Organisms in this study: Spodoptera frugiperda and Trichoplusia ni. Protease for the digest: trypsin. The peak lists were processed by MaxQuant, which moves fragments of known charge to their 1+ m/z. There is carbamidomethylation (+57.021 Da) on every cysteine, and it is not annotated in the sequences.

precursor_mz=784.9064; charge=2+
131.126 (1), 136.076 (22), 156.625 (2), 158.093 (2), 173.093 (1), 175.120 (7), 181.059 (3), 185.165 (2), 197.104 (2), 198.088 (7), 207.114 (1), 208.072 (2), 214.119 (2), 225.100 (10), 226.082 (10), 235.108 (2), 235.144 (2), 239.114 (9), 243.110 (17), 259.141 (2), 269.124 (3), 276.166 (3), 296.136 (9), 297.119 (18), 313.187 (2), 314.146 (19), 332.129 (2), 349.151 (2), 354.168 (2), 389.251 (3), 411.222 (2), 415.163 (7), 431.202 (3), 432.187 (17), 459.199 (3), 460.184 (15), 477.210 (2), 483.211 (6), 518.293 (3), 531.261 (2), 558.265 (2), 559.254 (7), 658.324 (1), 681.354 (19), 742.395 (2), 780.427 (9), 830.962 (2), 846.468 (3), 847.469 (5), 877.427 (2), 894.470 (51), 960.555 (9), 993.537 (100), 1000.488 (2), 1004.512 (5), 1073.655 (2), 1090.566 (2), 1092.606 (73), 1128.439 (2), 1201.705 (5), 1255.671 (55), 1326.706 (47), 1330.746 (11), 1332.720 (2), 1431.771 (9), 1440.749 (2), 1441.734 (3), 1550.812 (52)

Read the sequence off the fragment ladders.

With m/z 784.9064 and charge 2+, the precursor has a neutral mass of 1567.798 Da.

For the y series, read from the C-terminus and start from water plus a proton (19.018):
y1 175.120: +156.102 = R
y2 276.166: +101.046 = T
y3 389.251: +113.085 = L/I
y4 518.293: +129.042 = E
y5 681.354: +163.061 = Y
y6 780.427: +99.073 = V
y7 894.470: +114.043 = N
y8 993.537: +99.067 = V
y9 1092.606: +99.069 = V
y10 1255.671: +163.065 = Y
y11 1326.706: +71.035 = A
y12 1440.749: +114.043 = N
Subtract the last y ion from the whole peptide (MH+): 128.06 = Q

b-ion series, N-terminus onward, starting at 1.007 (a proton):
b2 243.110: +242.103 = maybe N + Q; order not shown
b3 314.146: +71.036 = A
b4 477.210: +163.064 = Y

Sequence matched: QNAYVVNVYEITR (theoretical mass 1567.799 Da). The steps do not tell L from I, so the letters chosen there are not shown by the ladders.

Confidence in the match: 0.99
Matched peaks:
immonium Y	136.076
y1-NH3	158.093
y1	175.120
int(AY-CO)	207.114
int(VN)	214.119
b2-H2O	225.100
b2-NH3	226.082
int(AY)	235.108
b2	243.110
y2-NH3	259.141
y2	276.166
b3-H2O	296.136
b3-NH3	297.119
int(VVN)	313.187
b3	314.146
int(NAY)	349.151
y3	389.251
b4-H2O	459.199
b4-NH3	460.184
b4	477.210
y4	518.293
b5-H2O	558.265
b5-NH3	559.254
b6-NH3	658.324
y5	681.354
y6	780.427
y7	894.470
y8	993.537
y9	1092.606
y10	1255.671
y11	1326.706
y12	1440.749